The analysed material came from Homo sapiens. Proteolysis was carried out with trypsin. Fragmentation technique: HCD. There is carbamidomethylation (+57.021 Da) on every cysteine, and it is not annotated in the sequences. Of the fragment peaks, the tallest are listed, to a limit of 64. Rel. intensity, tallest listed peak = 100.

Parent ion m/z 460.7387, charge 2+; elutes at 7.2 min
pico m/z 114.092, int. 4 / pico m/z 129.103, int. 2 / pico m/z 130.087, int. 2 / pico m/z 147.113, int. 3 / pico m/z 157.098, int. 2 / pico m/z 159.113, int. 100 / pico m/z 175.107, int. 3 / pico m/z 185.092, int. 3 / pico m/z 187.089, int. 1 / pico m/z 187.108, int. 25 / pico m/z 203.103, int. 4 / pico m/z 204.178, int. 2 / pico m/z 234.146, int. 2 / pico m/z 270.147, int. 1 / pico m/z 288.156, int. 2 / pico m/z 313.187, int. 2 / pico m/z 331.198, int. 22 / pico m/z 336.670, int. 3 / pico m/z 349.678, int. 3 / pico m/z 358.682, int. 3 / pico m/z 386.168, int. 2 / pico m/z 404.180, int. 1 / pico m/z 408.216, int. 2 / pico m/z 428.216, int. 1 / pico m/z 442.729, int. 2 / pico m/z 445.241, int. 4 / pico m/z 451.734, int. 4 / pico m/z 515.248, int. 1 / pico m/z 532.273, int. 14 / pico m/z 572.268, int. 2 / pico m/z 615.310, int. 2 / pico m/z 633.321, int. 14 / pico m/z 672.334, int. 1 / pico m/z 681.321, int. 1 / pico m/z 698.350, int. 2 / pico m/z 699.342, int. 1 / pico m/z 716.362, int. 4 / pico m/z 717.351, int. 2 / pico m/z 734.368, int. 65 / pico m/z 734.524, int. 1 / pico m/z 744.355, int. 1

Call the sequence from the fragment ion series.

With a charge of 2+, the precursor at m/z 460.7387 amounts to 919.463 Da as a neutral molecule.

From the C-terminus, the y series, with water plus one proton (19.018) as its origin:
y1 147.113: +128.095 = K
y2 234.146: +87.033 = S
y3 331.198: +97.052 = P
y4 445.241: +114.043 = N
y5 532.273: +87.032 = S
y6 633.321: +101.048 = T
y7 734.368: +101.047 = T
Step from the last y ion to MH+: 186.10 = a gap (could be S + V, in either order)

b ladder, read from the N-terminal end, beginning with a proton (1.007):
b2 187.108: +186.101 = a gap (could be S + V, in either order)
b3 288.156: +101.048 = T

So far the sequence reads <gap 186.101>TTSNPSK, with masses in place of the unread parts.

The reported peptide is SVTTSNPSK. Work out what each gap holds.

The gap of 186.101 is SV, calculated 186.100.
Calculated mass 919.461 Da; observed 919.463 Da.

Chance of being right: 0.99
Fragment annotation: 129.103 y1-H2O, 130.087 y1-NH3, 147.113 y1, 157.098 PS-CO internal, 159.113 a2, 175.107 TT-CO internal, 185.092 PS internal, 187.108 b2, 203.103 TT internal, 234.146 y2, 270.147 b3-H2O, 288.156 b3, 313.187 y3-H2O, 331.198 y3, 358.682 y7-H2O(2+), 386.168 SNPS internal, 404.180 TTSN internal, 408.216 y8-H2O(2+), 428.216 y4-NH3, 445.241 y4, 451.734 p-H2O(2+), 515.248 y5-NH3, 532.273 y5, 572.268 b6-H2O, 615.310 y6-H2O, 633.321 y6, 716.362 y7-H2O, 734.368 y7